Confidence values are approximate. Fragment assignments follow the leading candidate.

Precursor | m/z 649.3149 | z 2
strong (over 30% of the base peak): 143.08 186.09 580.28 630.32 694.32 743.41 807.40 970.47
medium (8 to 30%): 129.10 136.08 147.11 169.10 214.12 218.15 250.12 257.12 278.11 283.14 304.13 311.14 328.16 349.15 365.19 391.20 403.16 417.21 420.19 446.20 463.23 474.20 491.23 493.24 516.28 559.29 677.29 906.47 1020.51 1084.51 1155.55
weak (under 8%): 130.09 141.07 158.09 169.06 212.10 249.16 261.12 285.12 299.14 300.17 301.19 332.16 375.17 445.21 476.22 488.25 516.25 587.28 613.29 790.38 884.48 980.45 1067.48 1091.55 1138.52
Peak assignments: {"147.11": "y1 +K", "218.15": "y2 +A", "365.19": "y3 +M[+15.9949]", "493.24": "y4 +Q", "580.28": "y5 +S", "694.32": "y6 +N", "807.40": "y7 +L", "970.47": "y8 +Y", "1084.51": "y9 +N", "1155.55": "y10 +A", "143.08": "b2 +AA", "214.12": "b3 +A", "328.16": "b4 +N", "491.23": "b5 +Y", "129.10": "y1-H2O", "130.09": "y1-NH3", "301.19": "y3-CH4SO", "476.22": "y4-NH3", "516.28": "y5-CH4SO", "630.32": "y6-CH4SO", "677.29": "y6-NH3", "743.41": "y7-CH4SO", "790.38": "y7-NH3", "906.47": "y8-CH4SO", "1020.51": "y9-CH4SO", "1067.48": "y9-NH3", "1091.55": "y10-CH4SO", "1138.52": "y10-NH3", "311.14": "b4-NH3", "474.20": "b5-NH3", "587.28": "b6-NH3", "300.17": "a4", "463.23": "a5", "158.09": "int. AN-CO", "186.09": "int. AN", "250.12": "int. NY-CO", "257.12": "int. AAN", "278.11": "int. NY", "349.15": "int. ANY", "391.20": "int. NYL", "420.19": "int. AANY", "136.08": "immonium Y"}
Proposed peptides:
1) AAANYLNSQM[+15.9949]AK	0.99
PTMs: oxidation on M10 | Precursor error: +1.5 ppm | Bonds covered: 10 of 11 | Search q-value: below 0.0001 | Protein match: Branched-chain-amino-acid aminotransferase (ilvE, A0AA86DX30) | Location: 159-170 | Organism: Sulfurospirillum multivorans | Observed mass: 1296.615 Da | Order not fixed by the main ion series: none

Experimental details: Species in the dataset: Sulfurospirillum multivorans and Sulfurospirillum cavolei NBRC 109482. The digest was prepared with trypsin. Fragment spectra were generated by HCD and measured on Orbitrap Fusion.